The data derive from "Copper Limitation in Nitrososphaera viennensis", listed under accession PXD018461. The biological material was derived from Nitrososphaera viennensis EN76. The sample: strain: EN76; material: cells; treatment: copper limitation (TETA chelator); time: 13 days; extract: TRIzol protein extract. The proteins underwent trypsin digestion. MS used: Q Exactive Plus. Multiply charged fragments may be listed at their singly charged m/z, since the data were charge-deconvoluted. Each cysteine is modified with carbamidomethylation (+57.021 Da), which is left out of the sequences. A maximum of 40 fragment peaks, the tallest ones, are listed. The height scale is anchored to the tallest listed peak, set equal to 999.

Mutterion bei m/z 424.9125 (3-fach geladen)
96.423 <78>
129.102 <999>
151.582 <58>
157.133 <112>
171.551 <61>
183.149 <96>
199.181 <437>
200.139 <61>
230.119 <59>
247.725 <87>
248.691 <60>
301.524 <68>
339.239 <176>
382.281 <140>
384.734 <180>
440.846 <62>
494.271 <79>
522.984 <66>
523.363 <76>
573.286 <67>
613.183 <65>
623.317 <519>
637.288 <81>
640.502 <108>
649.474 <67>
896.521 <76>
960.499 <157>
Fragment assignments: y5 = 637.288, y8 = 960.499, b5 = 523.363, y1-H2O = 129.102, y5-CH4SO = 573.286, a2 = 157.133
What it could be:
1) LAKPIIDDIM(ox)K [good]
Elemental formula: C57H101N13O17S
Monoisotopic mass: 1271.7159 Da
Precursor mass error: -0.2 ppm
Explained intensity: 36%
Bond coverage: 3 of 10
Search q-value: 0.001
Protein: Nitrogen regulatory protein P-II (NVIE_014570, A0A060HJJ5)
Protein positions: 71-81
Measured neutral mass: 1271.716 Da